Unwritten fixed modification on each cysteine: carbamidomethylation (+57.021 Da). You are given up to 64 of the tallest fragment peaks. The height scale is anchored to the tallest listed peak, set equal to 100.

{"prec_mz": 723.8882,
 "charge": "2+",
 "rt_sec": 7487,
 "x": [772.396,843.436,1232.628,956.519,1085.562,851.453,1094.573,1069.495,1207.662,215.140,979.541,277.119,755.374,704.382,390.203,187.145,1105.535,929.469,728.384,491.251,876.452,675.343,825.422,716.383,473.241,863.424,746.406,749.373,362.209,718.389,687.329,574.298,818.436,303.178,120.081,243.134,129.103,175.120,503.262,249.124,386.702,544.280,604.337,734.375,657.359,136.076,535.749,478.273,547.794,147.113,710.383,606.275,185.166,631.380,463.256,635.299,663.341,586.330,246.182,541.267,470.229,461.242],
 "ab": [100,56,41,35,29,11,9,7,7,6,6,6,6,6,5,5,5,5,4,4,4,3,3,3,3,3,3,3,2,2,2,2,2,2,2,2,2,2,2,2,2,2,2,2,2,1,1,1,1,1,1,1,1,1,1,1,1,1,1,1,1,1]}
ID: TIFELAPTAAEAGR
Confidence in the match: 99%
Calculated monoisotopic mass: 1445.7514 Da
Bonds covered: 10 of 13
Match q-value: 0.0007
Organism: Toxoplasma gondii
Measured neutral mass: 1445.762 Da
Ion assignments:
772.40: y8
843.44: y9
1232.63: y12
956.52: y10
1085.56: y11
215.14: b2
277.12: internal FE
755.37: y8-17
390.20: internal IFE
187.15: a2
491.25: b4
675.34: y7
825.42: y9-18
473.24: b4-18
362.21: b3
574.30: y6
303.18: y3
120.08: Imm-F
243.13: internal EL
175.12: y1
503.26: y5
249.12: internal FE-28
386.70: y8^2+
604.34: b5
657.36: b6-18
463.26: a4
586.33: b5-18
541.27: internal PTAAEA
470.23: internal PTAAE
461.24: internal FELA

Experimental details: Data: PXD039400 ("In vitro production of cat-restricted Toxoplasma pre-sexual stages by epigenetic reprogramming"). Species in the dataset: Homo sapiens and Toxoplasma gondii RH. Recorded for this sample: strain: RH AP2XII-1 mAID / AP2XI-2 mAID; material: infected human foreskin fibroblast cells; genotype: AP2XII-1 and AP2XI-2 conditional double knockdown (auxin-inducible degron); treatment: indole-3-acetic acid (AP2 depletion); time: 48 h; medium: DMEM with 10% fetal bovine serum. Enzymatic digestion was performed using trypsin. MS instrument: Q Exactive HF.